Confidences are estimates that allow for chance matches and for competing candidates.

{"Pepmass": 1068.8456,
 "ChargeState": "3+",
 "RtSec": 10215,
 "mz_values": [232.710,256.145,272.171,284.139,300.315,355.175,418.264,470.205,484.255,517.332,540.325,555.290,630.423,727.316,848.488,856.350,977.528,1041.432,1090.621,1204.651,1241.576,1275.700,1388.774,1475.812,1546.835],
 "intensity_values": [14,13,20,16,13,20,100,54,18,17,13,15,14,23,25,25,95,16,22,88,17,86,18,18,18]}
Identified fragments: 256.145 is int(PW-CO); 284.139 is int(PW); 355.175 is int(PWA); 418.264 is y4; 470.205 is int(PWAD); 484.255 is b4; 517.332 is y5; 555.290 is b5; 630.423 is y6; 848.488 is y8; 977.528 is y9; 1090.621 is y10; 1204.651 is y11; 1275.700 is y12; 1388.774 is y13; 1475.812 is y14; 1546.835 is y15
Peptide: SLPWADQEEGQDAC(+57.02)AASLANIESMLVSAIK, probable
Mods: carbamidomethylation on C14; Explained intensity: 82%; Cleavages seen: 13 of 29; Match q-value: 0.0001; Source protein: Myosin phosphatase Rho-interacting protein (Mprip, Q5SWZ5); Taxon: Mus musculus

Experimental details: Sample origin: Mus musculus. Recorded for this sample: material: whole brain lysate immunoprecipitate; treatment: anti-Gαo IP, GDP; dose: 100 µM nucleotide; extract: gel plug in-gel tryptic digest. The proteins had been digested by trypsin. Which instrument? Q Exactive Plus.